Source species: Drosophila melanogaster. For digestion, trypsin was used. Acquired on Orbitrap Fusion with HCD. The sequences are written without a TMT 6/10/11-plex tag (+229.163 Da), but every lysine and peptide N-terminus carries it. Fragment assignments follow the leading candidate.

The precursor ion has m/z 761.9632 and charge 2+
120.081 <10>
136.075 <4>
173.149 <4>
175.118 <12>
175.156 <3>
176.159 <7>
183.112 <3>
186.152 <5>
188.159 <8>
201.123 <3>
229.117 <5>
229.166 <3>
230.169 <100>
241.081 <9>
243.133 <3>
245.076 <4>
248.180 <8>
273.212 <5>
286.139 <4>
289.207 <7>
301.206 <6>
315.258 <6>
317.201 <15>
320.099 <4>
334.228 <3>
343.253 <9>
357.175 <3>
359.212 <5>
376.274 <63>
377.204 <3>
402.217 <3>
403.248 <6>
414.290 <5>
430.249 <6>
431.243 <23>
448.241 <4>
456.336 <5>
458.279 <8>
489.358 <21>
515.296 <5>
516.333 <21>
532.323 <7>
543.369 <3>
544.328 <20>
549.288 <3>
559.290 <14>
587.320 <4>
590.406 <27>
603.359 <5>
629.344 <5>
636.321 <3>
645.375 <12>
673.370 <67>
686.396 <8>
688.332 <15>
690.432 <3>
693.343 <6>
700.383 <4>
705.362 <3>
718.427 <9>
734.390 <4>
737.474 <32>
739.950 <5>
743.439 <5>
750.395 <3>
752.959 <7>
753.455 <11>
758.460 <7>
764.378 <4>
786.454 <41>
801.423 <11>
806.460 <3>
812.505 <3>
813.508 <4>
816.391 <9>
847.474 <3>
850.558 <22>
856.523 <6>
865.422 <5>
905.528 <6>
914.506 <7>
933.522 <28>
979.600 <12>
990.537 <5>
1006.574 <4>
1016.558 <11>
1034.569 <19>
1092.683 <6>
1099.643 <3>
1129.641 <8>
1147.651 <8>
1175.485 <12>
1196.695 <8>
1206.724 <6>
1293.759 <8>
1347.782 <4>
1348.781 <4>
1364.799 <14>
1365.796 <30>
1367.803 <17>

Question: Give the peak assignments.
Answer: 376.274 -> y1 +K | 489.358 -> y2 +I | 590.406 -> y3 +T | 737.474 -> y4 +F | 850.558 -> y5 +L | 979.600 -> y6 +E | 1092.683 -> y7 +L | 1206.724 -> y8 +N | 317.201 -> b1 +S | 431.243 -> b2 +N | 544.328 -> b3 +L | 673.370 -> b4 +E | 786.454 -> b5 +L | 933.522 -> b6 +F | 1034.569 -> b7 +T | 1147.651 -> b8 +I | 1016.558 -> b7-H2O | 1129.641 -> b8-H2O | 289.207 -> a1 | 403.248 -> a2 | 516.333 -> a3 | 645.375 -> a4 | 758.460 -> a5 | 905.528 -> a6 | 1006.574 -> a7 | 752.959 -> precursor-H2O 2+ | 753.455 -> precursor-NH3 2+ | 243.133 -> internal LE | 357.175 -> internal NLE | 120.081 -> immonium F | 230.169 -> whole tag

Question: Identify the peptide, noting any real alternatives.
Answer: {"SNLELFTIK": "99%"}

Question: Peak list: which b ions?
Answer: b1, b2, b3, b4, b5, b6, b7 and b8.

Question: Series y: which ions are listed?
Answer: y1, y2, y3, y4, y5, y6, y7 and y8.